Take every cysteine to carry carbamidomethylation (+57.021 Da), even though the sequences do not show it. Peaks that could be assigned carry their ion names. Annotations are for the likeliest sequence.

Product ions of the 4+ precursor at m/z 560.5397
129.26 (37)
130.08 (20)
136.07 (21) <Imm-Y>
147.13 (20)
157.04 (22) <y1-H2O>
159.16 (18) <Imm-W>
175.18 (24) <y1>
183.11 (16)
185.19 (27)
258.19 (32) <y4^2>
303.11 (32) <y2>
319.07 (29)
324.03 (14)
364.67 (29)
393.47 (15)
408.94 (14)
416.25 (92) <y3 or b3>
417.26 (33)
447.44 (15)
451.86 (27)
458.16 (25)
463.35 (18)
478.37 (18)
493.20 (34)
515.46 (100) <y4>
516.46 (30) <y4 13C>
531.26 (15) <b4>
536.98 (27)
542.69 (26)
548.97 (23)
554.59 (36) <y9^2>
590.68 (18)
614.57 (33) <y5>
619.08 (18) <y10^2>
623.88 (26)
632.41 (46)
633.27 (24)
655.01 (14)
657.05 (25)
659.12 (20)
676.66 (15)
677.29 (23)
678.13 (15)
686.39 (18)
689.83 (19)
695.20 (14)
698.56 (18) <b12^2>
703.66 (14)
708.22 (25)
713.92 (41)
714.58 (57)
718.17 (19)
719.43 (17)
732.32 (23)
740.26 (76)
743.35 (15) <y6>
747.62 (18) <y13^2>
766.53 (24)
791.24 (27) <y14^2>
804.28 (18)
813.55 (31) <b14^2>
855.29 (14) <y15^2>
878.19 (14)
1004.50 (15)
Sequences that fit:
1) KWTDQSGAEKYTTEVVLQR (very strong)
Modifications: none
Elemental formula: C98H155N27O33
Calculated monoisotopic mass: 2238.1281 Da
Error: +0.7 ppm
Intensity explained: 35%
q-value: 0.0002

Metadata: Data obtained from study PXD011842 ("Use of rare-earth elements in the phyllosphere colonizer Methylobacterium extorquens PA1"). The sample was taken from Methylorubrum extorquens PA1. Sample conditions: strain: PA1; material: bacterial cells. The enzyme used for digestion was trypsin. Precursors were fragmented using HCD; instrument: Orbitrap Fusion. MS2 resolution: low (0.5 m/z tolerance).